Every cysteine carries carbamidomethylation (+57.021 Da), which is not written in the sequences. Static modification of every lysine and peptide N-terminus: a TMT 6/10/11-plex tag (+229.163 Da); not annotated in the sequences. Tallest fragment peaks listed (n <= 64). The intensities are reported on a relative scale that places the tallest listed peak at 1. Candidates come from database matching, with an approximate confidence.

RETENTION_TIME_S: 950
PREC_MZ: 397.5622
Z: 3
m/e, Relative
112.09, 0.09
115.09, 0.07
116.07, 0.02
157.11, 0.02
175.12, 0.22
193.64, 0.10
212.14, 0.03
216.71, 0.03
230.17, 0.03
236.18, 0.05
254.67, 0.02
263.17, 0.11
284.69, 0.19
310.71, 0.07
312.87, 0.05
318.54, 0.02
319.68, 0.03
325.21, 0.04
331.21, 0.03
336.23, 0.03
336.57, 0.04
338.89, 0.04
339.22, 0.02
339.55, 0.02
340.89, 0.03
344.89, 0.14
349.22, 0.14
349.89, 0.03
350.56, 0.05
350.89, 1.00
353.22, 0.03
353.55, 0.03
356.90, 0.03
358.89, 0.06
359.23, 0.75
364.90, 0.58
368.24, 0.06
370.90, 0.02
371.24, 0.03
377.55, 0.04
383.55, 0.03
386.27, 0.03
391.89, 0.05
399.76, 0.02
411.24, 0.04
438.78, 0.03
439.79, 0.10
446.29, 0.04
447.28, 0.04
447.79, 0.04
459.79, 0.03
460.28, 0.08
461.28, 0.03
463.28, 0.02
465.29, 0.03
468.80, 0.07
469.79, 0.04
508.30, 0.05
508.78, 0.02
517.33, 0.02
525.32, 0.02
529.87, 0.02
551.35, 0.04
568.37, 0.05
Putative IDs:
* RLS[Phospho]PPRR | 85%
Modifications: phosphorylation on S3
Theoretical neutral mass: 1189.6648 Da
Share of listed intensity explained: 31%
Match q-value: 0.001
From protein: RNA-binding protein with serine-rich domain 1 (rnps1, Q6PG31)
Stretches of unproven order: L2-S3, P4-R6
Peak assignments: 364.90 (prec-H3PO4+++), 175.12 (y1), 284.69 (b3-H3PO4++), 263.17 (y4++), 193.64 (b1++), 112.09 (immonium R-NH3), 508.30 (y4-NH3), 568.37 (b3-H3PO4), 391.89 (prec-NH3+++), 411.24 (y3-NH3), 230.17 (cleaved tag), 386.27 (b1), 459.79 (b6-H3PO4++), 508.78 (b6++), 525.32 (y4), 157.11 (y1-H2O)

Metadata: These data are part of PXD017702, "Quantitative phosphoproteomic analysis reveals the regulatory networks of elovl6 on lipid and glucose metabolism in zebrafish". The sample comes from Danio rerio. Conditions of this sample: material: liver; extract: IMAC phosphopeptide enrichment; tmt mix: wild type and elovl6 knockout livers. Proteins were proteolysed with trypsin. Fragmentation was carried out by HCD, with Q Exactive Plus as the instrument.